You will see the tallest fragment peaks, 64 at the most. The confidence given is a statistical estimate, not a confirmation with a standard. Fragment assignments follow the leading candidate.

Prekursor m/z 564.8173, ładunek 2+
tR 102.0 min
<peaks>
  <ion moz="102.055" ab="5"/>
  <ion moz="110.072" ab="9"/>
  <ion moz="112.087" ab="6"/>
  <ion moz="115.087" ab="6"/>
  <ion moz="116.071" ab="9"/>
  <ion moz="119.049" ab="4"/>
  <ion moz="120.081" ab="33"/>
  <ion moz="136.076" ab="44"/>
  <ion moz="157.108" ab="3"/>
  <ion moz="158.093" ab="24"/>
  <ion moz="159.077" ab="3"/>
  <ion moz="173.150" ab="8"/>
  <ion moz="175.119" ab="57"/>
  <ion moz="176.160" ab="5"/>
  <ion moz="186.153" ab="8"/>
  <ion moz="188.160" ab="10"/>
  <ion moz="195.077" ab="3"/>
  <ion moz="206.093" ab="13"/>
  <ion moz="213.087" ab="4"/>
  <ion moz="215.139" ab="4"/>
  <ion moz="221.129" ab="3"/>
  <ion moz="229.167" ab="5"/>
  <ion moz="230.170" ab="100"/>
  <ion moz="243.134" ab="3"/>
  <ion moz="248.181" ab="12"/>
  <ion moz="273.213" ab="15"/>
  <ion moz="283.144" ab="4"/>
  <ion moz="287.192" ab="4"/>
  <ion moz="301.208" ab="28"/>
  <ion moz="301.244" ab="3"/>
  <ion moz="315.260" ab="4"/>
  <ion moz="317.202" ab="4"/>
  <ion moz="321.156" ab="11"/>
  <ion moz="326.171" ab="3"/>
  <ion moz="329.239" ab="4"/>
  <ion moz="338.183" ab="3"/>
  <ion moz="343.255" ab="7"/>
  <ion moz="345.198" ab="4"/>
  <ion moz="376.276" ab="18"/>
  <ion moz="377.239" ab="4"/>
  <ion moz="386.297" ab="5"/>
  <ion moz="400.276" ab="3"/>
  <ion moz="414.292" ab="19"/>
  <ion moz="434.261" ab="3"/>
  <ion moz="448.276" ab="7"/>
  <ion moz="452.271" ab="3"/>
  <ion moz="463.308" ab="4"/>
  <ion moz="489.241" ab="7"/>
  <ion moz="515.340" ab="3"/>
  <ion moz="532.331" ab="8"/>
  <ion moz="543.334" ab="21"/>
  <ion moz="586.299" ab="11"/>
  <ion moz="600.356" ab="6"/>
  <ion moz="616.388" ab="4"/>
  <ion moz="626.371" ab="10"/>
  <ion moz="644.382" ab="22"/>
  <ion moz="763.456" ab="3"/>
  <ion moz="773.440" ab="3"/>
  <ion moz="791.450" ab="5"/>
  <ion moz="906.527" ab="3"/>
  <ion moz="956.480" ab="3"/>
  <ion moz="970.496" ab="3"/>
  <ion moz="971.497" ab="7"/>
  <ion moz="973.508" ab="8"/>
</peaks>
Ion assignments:
ion	m/z
y1	175.119
y2	338.183
y4	586.299
b1	301.208
b2	414.292
b3	543.334
b4	644.382
b5	791.450
y1-H2O	157.108
y1-NH3	158.093
y2-NH3	321.156
b4-H2O	626.371
b5-H2O	773.440
a1	273.213
a2	386.297
a3	515.340
a4	616.388
a5	763.456
int(LE-CO)	215.139
int(LE)	243.134
immonium E	102.055
immonium R-NH3	112.087
immonium F	120.081
immonium Y	136.076
cleaved tag	230.170
ID: (+229.16)-ALETFYR
Estimated probability: 0.98
Not ruled out: none in contention
Modified residues: a TMT 6/10/11-plex tag on the N-terminus
Molecular formula: C50[13C]4H82N11[15N]O14
Calculated monoisotopic mass: 1127.6178 Da
Error: +2.0 ppm
Matched intensity: 66%
Bond coverage: 6 of 6
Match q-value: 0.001
Measured neutral mass: 1127.620 Da
Residues the ladder does not order: none

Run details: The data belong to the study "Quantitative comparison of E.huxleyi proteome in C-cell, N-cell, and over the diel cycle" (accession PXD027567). Sample: Emiliania huxleyi. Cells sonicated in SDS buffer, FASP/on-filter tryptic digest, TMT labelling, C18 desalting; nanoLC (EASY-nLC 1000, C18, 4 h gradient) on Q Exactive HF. The sample was digested using trypsin. Spectra from Q Exactive HF, fragmentation method HCD.